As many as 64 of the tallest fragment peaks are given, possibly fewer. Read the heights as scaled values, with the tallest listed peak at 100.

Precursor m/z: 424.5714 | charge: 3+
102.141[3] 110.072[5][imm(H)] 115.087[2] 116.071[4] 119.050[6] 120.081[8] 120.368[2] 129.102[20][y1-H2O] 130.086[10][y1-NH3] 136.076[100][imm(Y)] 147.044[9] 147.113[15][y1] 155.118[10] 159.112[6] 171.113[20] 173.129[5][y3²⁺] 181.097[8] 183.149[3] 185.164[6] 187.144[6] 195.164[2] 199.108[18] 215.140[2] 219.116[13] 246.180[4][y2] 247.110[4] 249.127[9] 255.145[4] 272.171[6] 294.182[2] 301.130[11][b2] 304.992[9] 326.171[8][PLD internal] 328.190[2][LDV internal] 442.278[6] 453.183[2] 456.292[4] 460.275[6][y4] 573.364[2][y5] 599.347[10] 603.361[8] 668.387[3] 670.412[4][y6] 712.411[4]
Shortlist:
- YHTSLPLDVVK (confident, 99%)
Formula: C59H94N14O17 | Share of listed intensity explained: 50% | Bonds covered: 7 of 10 | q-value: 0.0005 | Neutral mass: 1270.692 Da

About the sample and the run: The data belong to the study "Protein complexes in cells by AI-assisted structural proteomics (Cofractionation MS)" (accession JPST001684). Sample organism: Bacillus subtilis subsp. subtilis str. 168. Recorded for this sample: strain: 168. The enzyme used for digestion was trypsin. Run on Q Exactive.